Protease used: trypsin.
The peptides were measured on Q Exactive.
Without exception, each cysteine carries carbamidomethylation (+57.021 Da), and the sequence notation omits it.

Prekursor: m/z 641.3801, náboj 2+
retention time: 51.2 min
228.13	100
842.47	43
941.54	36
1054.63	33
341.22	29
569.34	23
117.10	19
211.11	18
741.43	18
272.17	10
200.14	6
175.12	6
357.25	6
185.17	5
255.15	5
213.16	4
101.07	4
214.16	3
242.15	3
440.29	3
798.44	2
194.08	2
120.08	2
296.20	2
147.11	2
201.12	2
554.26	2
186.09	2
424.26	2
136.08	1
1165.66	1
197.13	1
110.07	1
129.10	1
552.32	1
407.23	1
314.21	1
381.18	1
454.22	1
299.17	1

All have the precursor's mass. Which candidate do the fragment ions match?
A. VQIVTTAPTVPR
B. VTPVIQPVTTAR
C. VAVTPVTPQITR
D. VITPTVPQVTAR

Answer: A (VQIVTTAPTVPR). b and y ions with a match: 10 for A, 2 for B, 1 for C and 3 for D.

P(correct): 99%
Fragment ions: 228.13 is b2, 842.47 is y8, 941.54 is y9, 1054.63 is y10, 341.22 is b3, 569.34 is y5, 211.11 is b2-NH3, 741.43 is y7, 272.17 is y2, 200.14 is a2, 175.12 is y1, 185.17 is int IV-CO, 255.15 is y2-NH3, 213.16 is int IV, 101.07 is imm Q, 214.16 is int QI-CO, 242.15 is int QI, 440.29 is b4, 296.20 is int IVT-H2O, 201.12 is int VT, 1165.66 is y11-NH3, 197.13 is int VP, 552.32 is y5-NH3, 314.21 is int IVT